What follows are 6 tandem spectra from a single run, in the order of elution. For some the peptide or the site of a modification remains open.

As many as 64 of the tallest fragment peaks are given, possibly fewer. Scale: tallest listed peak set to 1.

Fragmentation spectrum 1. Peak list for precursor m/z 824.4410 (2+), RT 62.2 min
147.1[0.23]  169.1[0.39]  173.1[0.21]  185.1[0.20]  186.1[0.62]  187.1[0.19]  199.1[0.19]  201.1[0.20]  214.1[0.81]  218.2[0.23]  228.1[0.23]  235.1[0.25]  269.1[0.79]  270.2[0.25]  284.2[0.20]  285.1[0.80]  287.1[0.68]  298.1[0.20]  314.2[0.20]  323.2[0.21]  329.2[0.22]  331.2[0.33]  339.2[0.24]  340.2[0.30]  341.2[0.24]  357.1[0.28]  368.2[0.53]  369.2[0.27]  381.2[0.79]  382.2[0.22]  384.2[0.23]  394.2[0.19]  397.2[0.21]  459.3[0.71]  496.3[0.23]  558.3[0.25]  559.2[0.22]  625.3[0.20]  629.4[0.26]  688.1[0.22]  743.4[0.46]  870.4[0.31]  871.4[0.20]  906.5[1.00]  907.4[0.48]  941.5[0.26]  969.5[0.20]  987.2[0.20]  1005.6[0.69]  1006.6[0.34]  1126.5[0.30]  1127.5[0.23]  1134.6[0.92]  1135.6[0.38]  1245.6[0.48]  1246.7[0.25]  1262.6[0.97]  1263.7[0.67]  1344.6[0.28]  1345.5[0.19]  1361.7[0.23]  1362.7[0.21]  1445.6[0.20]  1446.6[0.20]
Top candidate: GQTVQQ(deam)VYNAVGALAK
P(correct): 95%
Also possible: none in contention
Molecular formula: C72H118N20O24
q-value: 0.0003
Order not fixed by the main ion series: G1-Q2, G12-A13
Assignments: {"147.1": "y1", "169.1": "b2-NH3", "186.1": "b2", "201.1": "y2-NH3", "218.2": "y2", "269.1": "b3-H2O", "287.1": "b3", "314.2": "y3-NH3", "331.2": "y3", "368.2": "b4-H2O", "384.2": "y4-H2O", "459.3": "y5", "496.3": "b5-H2O", "558.3": "y6", "625.3": "b6-H2O", "629.4": "y7", "743.4": "y8", "906.5": "y9", "907.4": "y9 M+1", "1005.6": "y10", "1006.6": "y10 M+1", "1134.6": "y11", "1135.6": "y11 M+1", "1262.6": "y12", "1263.7": "y12 M+1", "1361.7": "y13", "1362.7": "y13 M+1"}

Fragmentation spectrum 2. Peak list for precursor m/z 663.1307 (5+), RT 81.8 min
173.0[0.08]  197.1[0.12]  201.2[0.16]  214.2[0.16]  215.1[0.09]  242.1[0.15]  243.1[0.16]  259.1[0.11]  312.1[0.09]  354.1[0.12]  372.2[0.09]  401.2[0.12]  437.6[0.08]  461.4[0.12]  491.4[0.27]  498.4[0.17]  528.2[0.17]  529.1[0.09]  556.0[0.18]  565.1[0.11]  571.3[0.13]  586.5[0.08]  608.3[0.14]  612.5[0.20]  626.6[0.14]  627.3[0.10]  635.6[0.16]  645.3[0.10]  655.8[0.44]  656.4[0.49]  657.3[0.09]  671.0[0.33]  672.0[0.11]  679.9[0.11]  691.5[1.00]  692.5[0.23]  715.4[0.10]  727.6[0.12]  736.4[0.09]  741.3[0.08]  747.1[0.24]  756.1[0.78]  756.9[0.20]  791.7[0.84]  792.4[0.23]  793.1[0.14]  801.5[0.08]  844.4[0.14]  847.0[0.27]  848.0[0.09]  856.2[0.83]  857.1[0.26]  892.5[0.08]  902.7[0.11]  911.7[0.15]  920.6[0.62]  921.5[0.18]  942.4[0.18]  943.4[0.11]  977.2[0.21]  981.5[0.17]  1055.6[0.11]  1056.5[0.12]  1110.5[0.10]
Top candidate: Q(deam)LEAEKMELQSALEEAEASLEHEEGKILR
P(correct): 90%
Also possible: none in contention
Molecular formula: C140H231N37O53S
Protein's organism: Homo sapiens
Order not fixed by the main ion series: Q1-L2, A4-A12, G25-K26, I27-R29
Assignments: {"201.2": "y3(2+)", "243.1": "b2", "354.1": "b3-H2O", "372.2": "b3", "401.2": "y3", "491.4": "y8(2+)", "556.0": "y9(2+)", "571.3": "y15(3+)", "586.5": "y5", "612.5": "y10(2+)", "655.8": "y11(2+)", "691.5": "y12(2+)", "715.4": "y6", "756.1": "y13(2+)", "791.7": "y14(2+)", "801.5": "b14(2+)", "844.4": "y7", "856.2": "y15(2+)", "920.6": "y16(2+)", "942.4": "b8-H2O", "943.4": "b8-H2O M+1", "977.2": "y17(2+)", "981.5": "y8", "1110.5": "y9"}

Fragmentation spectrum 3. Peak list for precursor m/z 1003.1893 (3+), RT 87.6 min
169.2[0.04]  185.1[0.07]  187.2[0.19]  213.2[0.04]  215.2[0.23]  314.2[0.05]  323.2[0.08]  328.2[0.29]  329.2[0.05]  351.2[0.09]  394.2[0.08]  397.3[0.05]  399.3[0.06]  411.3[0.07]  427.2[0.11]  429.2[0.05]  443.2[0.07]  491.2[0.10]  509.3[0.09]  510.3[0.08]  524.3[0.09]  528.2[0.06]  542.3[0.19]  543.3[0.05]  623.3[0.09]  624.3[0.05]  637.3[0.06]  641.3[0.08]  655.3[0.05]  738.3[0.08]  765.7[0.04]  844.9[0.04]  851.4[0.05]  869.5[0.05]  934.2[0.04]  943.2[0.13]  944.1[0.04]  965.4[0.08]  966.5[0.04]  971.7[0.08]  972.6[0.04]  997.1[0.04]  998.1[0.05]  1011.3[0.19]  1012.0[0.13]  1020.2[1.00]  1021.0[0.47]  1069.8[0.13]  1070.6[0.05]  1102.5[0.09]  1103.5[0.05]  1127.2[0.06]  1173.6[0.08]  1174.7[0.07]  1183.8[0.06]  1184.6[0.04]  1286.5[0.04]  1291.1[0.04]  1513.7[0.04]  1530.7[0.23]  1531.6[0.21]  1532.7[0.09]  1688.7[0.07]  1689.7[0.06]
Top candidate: TIIVDVLDVPGPVGTPFLAHNLTNESC(cam)K via the M+1 peak
P(correct): 80%
Also possible: none in contention
Assignments: {"187.2": "a2", "215.2": "b2", "328.2": "b3", "394.2": "y3", "399.3": "a4", "427.2": "b4", "524.3": "b5-H2O", "542.3": "b5", "543.3": "b5 M+1", "623.3": "b6-H2O", "624.3": "b6-H2O M+1", "637.3": "y5", "641.3": "b6", "738.3": "y6", "844.9": "y15(2+)", "869.5": "b8", "943.2": "y17(2+)", "965.4": "y8", "966.5": "y8 M+1", "971.7": "y18(2+)", "1011.3": "y19-H2O(2+)", "1020.2": "y19(2+)", "1069.8": "y20(2+) or b21-H2O(2+)", "1102.5": "y9", "1103.5": "y9 M+1", "1127.2": "y21(2+)", "1173.6": "y10", "1183.8": "y22(2+)", "1286.5": "y11", "1513.7": "y13-NH3", "1530.7": "y13", "1531.6": "y13 M+1", "1688.7": "y15", "1689.7": "y15 M+1"}

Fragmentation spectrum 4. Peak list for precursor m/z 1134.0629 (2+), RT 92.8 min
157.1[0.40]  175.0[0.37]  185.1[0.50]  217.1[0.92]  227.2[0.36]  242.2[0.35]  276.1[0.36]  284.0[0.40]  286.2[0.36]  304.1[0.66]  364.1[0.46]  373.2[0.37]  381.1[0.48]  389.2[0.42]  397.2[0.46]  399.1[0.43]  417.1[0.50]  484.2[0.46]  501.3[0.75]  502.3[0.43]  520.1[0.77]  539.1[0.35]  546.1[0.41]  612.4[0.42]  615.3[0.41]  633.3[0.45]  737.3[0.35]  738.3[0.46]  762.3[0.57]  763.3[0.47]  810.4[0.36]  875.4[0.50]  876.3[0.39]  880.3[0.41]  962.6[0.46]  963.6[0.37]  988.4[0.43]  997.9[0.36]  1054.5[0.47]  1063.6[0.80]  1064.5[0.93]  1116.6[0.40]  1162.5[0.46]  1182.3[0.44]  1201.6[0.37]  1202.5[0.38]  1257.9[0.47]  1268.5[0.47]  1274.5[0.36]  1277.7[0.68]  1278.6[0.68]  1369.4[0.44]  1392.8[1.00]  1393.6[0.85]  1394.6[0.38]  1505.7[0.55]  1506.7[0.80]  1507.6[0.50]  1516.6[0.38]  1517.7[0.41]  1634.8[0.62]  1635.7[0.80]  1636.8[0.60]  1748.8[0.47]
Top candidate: SEFK(fo)LELDDVTSNMEQIIK
P(correct): 80%
Also possible: (fo)-SEFKLELDDVTSNMEQIIK (10%)
The fragments leave the site open.
Assignments (top candidate): {"217.1": "b2", "242.2": "y2-H2O", "364.1": "b3", "373.2": "y3", "501.3": "y4", "520.1": "b4", "615.3": "b5-H2O", "633.3": "b5", "762.3": "b6", "875.4": "y7 or b7", "1063.6": "y9", "1162.5": "y10", "1277.7": "y11", "1278.6": "y11 M+1", "1392.8": "y12 or b12", "1505.7": "y13", "1506.7": "b13", "1507.6": "b13 M+1", "1634.8": "y14"}

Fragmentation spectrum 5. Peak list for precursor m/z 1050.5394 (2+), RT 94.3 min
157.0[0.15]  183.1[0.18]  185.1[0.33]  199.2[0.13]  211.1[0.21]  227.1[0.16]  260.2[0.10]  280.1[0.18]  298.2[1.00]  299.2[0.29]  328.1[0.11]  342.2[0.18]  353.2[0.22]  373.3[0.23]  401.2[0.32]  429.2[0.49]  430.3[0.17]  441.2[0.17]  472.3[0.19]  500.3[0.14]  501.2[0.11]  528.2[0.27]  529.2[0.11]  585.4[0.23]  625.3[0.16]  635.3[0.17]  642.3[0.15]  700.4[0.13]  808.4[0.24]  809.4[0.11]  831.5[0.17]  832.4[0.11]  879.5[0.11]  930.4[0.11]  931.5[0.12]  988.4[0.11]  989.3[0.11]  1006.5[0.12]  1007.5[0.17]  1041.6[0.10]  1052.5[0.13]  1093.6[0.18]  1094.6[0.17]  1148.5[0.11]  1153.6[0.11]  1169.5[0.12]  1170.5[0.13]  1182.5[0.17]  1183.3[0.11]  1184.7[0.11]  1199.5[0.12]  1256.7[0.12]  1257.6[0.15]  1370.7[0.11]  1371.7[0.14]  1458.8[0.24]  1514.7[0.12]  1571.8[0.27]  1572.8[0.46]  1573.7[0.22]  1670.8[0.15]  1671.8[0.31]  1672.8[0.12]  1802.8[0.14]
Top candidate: SPLMVNSN(deam)YYVMDLVLIK
P(correct): 70%
Also possible: none in contention
Assignments: {"157.0": "a2", "185.1": "b2", "260.2": "y2", "280.1": "b3-H2O", "298.2": "b3", "373.3": "y3", "401.2": "a4", "429.2": "b4", "430.3": "b4 M+1", "472.3": "y4", "500.3": "a5", "528.2": "b5", "529.2": "b5 M+1", "585.4": "y5", "625.3": "b6-NH3", "642.3": "b6", "700.4": "y6", "831.5": "y7", "832.4": "y7 M+1", "930.4": "y8", "1007.5": "b9", "1041.6": "precursor-H2O(2+)", "1093.6": "y9", "1153.6": "b10-NH3", "1170.5": "b10", "1256.7": "y10", "1371.7": "y11", "1458.8": "y12", "1572.8": "y13", "1573.7": "y13 M+1", "1671.8": "y14", "1672.8": "y14 M+1", "1802.8": "y15"}

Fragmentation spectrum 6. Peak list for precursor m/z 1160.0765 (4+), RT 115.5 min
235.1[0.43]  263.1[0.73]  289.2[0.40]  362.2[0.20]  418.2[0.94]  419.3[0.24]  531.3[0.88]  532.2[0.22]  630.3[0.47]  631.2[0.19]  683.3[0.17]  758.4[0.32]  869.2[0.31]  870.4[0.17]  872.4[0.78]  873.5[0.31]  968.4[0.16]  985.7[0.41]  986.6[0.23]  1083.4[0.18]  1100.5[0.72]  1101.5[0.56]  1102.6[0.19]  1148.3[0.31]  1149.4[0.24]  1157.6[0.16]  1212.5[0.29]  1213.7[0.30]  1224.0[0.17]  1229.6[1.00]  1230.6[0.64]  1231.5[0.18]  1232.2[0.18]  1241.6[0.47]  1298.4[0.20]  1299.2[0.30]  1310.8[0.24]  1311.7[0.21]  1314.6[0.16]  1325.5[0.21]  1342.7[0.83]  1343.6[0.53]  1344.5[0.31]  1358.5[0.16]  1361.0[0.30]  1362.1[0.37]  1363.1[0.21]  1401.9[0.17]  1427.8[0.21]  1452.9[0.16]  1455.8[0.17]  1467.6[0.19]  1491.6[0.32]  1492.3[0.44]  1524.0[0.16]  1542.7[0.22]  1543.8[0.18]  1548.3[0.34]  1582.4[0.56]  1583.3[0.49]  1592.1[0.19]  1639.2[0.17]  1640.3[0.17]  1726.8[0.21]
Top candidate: VYVSSFWPQEYKPDTHQELFLQEEISLLEDLNQVIENR via the M+1 peak
P(correct): 70%
Also possible: VYVSSFWPQEYKPDTHQELFLQ(deam)EEISLLEDLNQVIENR (5%)
Either deamidation, or the instrument picked a heavier isotope.
Assignments (top candidate): {"235.1": "a2", "263.1": "b2", "289.2": "y2", "362.2": "b3", "418.2": "y3", "419.3": "y3 M+1", "531.3": "y4", "532.2": "y4 M+1", "630.3": "y5", "631.2": "y5 M+1", "683.3": "b6", "758.4": "y6", "872.4": "y7", "873.5": "y7 M+1", "968.4": "y8-NH3", "985.7": "y8", "986.6": "y8 M+1", "1083.4": "y9-NH3", "1100.5": "y9", "1101.5": "y9 M+1", "1212.5": "y10-NH3", "1229.6": "y10", "1230.6": "y10 M+1", "1241.6": "b20(2+)", "1298.4": "b21(2+)", "1342.7": "y11", "1343.6": "y11 M+1", "1362.1": "b22(2+)", "1455.8": "y12 or y24(2+)", "1491.6": "b24(2+)", "1542.7": "y13", "1543.8": "y13 M+1", "1582.4": "b26-H2O(2+)", "1726.8": "b14"}

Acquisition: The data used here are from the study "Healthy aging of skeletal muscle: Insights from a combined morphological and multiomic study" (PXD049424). The specimen is from Homo sapiens. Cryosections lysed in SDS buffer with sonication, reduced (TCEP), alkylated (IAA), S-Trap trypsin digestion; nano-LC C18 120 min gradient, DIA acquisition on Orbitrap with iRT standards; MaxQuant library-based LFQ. Sample conditions: material: skeletal muscle biopsy; clinical group: healthy (no neuromuscular disorder); extract: whole tissue protein lysate, tryptic digest. Proteolysis: trypsin. Run on Orbitrap Fusion Lumos, fragmented with HCD. Fragment masses are of low resolution, good to about 0.5 m/z.